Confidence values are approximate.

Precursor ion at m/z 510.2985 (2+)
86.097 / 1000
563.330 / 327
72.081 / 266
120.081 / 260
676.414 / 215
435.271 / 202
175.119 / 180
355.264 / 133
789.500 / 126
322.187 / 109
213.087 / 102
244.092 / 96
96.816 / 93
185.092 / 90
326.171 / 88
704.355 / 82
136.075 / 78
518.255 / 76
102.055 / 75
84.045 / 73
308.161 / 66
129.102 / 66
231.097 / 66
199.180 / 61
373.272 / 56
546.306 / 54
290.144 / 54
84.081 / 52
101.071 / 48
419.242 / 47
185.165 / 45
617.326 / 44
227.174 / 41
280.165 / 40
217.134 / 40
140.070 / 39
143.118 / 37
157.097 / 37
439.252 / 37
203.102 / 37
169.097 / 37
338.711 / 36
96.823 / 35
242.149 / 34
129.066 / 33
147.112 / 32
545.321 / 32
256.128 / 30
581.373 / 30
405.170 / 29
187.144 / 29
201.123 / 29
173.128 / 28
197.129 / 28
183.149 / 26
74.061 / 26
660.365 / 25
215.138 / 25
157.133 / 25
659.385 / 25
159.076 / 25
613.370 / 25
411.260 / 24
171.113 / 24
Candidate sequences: {"ETLLQLFR": "99%"}
PTMs: none; Monoisotopic mass: 1018.5811 Da; Bonds covered: 6 of 7; Neutral mass: 1018.582 Da; Cleavage: one end was not made by the enzyme; Residues whose order the peaks leave open: E1-T2
Interpreted peaks:
86.097 / 1000 (Imm-L/I)
563.330 / 327 (y4+)
72.081 / 266 (?)
120.081 / 260 (Imm-F)
676.414 / 215 (y5+)
435.271 / 202 (y3+)
175.119 / 180 (y1+)
355.264 / 133 (?)
789.500 / 126 (y6+)
322.187 / 109 (y2+)
213.087 / 102 (b2-H2O+)
244.092 / 96 (?)
96.816 / 93 (?)
185.092 / 90 (?)
326.171 / 88 (b3-H2O+)
704.355 / 82 (?)
136.075 / 78 (?)
518.255 / 76 (?)
102.055 / 75 (a1+)
84.045 / 73 (Imm-E-H2O)
308.161 / 66 (?)
129.102 / 66 (?)
231.097 / 66 (b2+)
199.180 / 61 (internal-LL-CO)
373.272 / 56 (?)
546.306 / 54 (y4-NH3+)
290.144 / 54 (?)
84.081 / 52 (?)
101.071 / 48 (Imm-Q)
419.242 / 47 (?)
185.165 / 45 (?)
617.326 / 44 (?)
227.174 / 41 (internal-LL)
280.165 / 40 (?)
217.134 / 40 (?)
140.070 / 39 (?)
143.118 / 37 (?)
157.097 / 37 (?)
439.252 / 37 (b4-H2O+)
203.102 / 37 (a2+)
169.097 / 37 (?)
338.711 / 36 (y5++)
96.823 / 35 (?)
242.149 / 34 (internal-LQ)
129.066 / 33 (?)
147.112 / 32 (?)
545.321 / 32 (y4-H2O+)
256.128 / 30 (?)
581.373 / 30 (?)
405.170 / 29 (?)
187.144 / 29 (internal-TL-CO)
201.123 / 29 (?)
173.128 / 28 (?)
197.129 / 28 (internal-TL-H2O)
183.149 / 26 (?)
74.061 / 26 (Imm-T)
660.365 / 25 (?)
215.138 / 25 (internal-TL)
157.133 / 25 (?)
659.385 / 25 (y5-NH3+)
159.076 / 25 (?)
613.370 / 25 (?)
411.260 / 24 (?)
171.113 / 24 (?)

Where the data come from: The sample: organism: Synechococcus; treatment: cyanophage infection. Proteins were subjected to digestion with trypsin. The spectra come from Q Exactive, and fragmentation was by HCD.